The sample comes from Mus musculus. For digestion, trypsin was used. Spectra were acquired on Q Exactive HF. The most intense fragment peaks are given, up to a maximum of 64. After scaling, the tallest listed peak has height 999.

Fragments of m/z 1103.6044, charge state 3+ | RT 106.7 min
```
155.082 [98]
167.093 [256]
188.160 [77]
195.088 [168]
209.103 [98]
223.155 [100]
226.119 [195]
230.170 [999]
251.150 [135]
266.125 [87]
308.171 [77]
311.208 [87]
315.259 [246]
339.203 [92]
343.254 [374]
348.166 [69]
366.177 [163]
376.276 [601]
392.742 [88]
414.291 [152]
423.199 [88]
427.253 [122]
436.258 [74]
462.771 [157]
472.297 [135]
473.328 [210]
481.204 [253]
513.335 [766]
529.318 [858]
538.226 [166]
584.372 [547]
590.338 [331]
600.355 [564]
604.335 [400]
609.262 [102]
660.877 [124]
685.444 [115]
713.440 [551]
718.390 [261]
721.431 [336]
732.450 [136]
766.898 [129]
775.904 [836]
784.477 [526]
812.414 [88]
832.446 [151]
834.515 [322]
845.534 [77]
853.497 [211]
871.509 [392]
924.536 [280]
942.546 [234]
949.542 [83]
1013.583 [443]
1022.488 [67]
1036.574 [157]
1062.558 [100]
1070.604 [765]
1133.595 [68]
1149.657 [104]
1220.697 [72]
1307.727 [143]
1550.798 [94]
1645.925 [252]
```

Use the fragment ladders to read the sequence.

The neutral mass of the precursor (m/z 1103.6044, 3+) is 3307.791 Da.

y ladder, read from the C-terminal end, beginning with water plus a proton (19.018):
y1 376.276: +357.258 = K(+229.16)
y2 513.335: +137.059 = H
y3 584.372: +71.037 = A
y4 721.431: +137.059 = H
y5 834.515: +113.084 = L/I
y6 949.542: +115.027 = D
y7 1036.574: +87.032 = S
y8 1149.657: +113.083 = L/I
y9 1220.697: +71.040 = A
y10 1307.727: +87.030 = S
y? 1645.925: +338.198 = a stretch that the mass alone does not identify
Difference between MH+ and the last y ion: 1662.87 = a stretch that the mass alone does not identify

The b ladder begins at 1.007 (a proton) and is read from the N-terminus:
b1 343.254: +342.247 = L/I with the terminal +229.16
b2 414.291: +71.037 = A
b3 529.318: +115.027 = D
b4 600.355: +71.037 = A
b5 713.440: +113.085 = L/I
b6 784.477: +71.037 = A
b7 871.509: +87.032 = S
b8 942.546: +71.037 = A
b9 1013.583: +71.037 = A
b10 1070.604: +57.021 = G
b? 1550.798: +480.194 = a stretch that the mass alone does not identify

From b 1550.798, y 1645.925 and the neutral mass: 113.08 = L/I

Reading, N- to C-terminus: [TMT6plex]-LADALASAAG[gap 480.194]L[gap 338.198]SALSDLHAHK[TMT6plex] (unresolved stretches are given as masses). Any L could be I.

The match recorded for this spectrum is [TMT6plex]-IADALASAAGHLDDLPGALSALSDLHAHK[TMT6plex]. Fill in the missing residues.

Gap 480.194 -> HLDD (480.197)
Gap 338.198 -> PGAL (338.195)
Total: 3307.793 Da calculated, 3307.791 Da from the precursor.

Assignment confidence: 99%
Identified fragments:
230.170	whole tag
529.318	b3
775.904	b14^2+
513.335	y2
1070.604	b10
376.276	y1
600.355	b4
713.440	b5
584.372	y3
784.477	b6
1013.583	b9
604.335	b11^2+
871.509	b7
343.254	b1
721.431	y4
834.515	y5
924.536	b8-H2O
718.390	b13^2+
167.093	int GH-CO
481.204	int HLDD
1645.925	y14
315.259	a1
942.546	b8
853.497	b7-H2O
226.119	int PGA
195.088	int GH
366.177	int HLD
1036.574	y7
414.291	b2
832.446	b15^2+
1307.727	y10
251.150	int HL
766.898	b14-H2O^2+
660.877	b12^2+
685.444	a5
1149.657	y8
223.155	int HL-CO
209.103	int HA
155.082	int PG
1550.798	b14
339.203	int LPGA
423.199	int GHLD
266.125	int AGH
949.542	y6
308.171	int GHL
1220.697	y9